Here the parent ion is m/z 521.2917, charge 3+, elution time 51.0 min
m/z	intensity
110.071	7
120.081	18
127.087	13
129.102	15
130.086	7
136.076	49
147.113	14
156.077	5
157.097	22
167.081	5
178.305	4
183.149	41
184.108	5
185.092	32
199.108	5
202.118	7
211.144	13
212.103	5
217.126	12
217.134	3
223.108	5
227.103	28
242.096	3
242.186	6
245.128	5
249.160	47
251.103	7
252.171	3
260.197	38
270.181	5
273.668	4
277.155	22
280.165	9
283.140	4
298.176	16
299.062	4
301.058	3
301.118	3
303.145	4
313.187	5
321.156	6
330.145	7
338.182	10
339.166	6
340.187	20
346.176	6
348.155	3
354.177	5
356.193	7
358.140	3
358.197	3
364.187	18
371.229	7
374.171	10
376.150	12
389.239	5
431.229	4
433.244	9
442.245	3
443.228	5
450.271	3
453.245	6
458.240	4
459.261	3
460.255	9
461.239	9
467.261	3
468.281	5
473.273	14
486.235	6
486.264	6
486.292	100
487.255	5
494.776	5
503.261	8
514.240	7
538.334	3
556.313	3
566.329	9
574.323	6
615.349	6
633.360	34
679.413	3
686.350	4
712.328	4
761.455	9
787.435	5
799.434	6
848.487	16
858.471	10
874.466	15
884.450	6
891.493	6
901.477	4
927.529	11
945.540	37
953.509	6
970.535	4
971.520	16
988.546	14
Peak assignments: 147.113 [y(1)] | 260.197 [y(2)] | 389.239 [y(3)] | 486.292 [y(4)] | 633.360 [y(5)] | 891.493 [y(7)] | 988.546 [y(8)] | 494.776 [y(8)^2] | 277.155 [b(2)] | 364.187 [b(3)] | 461.239 [b(4)] | 574.323 [b(5)] | 129.102 [y(1)-H2O] | 130.086 [y(1)-NH3] | 242.186 [y(2)-H2O] | 371.229 [y(3)-H2O] | 468.281 [y(4)-H2O] | 615.349 [y(5)-H2O] | 787.435 [y(6)-NH3] | 874.466 [y(7)-NH3] | 970.535 [y(8)-H2O] | 971.520 [y(8)-NH3] | 486.264 [y(8)-NH3^2] | 346.176 [b(3)-H2O] | 443.228 [b(4)-H2O] | 556.313 [b(5)-H2O] | 249.160 [a(2)] | 433.244 [a(4)] | 157.097 [int. SP-CO] | 167.081 [int. SP-H2O] | 183.149 [int. PI-CO] | 185.092 [int. SP] | 199.108 [int. PE-CO] | 211.144 [int. PI] | 217.134 [int. FP-CO] | 223.108 [int. YS-CO] | 227.103 [int. PE] | 245.128 [int. FP] | 251.103 [int. YS] | 280.165 [int. SPI-H2O] | 298.176 [int. SPI] | 330.145 [int. YSP-H2O] | 338.182 [int. PSK[Carbamyl]-H2O] | 340.187 [int. PEL] | 348.155 [int. YSP] | 356.193 [int. PSK[Carbamyl]] | 374.171 [int. FPE] | 487.255 [int. FPEL] | 503.261 [int. PSK[Carbamyl]F] | 566.329 [int. PIPSK[Carbamyl]] | 120.081 [immonium F] | 136.076 [immonium Y]
What it could be:
1. IYSPIPSK[Carbamyl]FPELK (confidence 90%)
Modifications: carbamylation on K8
Theoretical neutral mass: 1560.8552 Da
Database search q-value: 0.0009
Measured neutral mass: 1560.853 Da
Order taken from the database: I1-Y2, S7-K8

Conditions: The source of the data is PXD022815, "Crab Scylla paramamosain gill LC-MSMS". Organism: Scylla paramamosain. enzyme=trypsin. Spectra were recorded on Orbitrap Fusion Lumos using HCD fragmentation.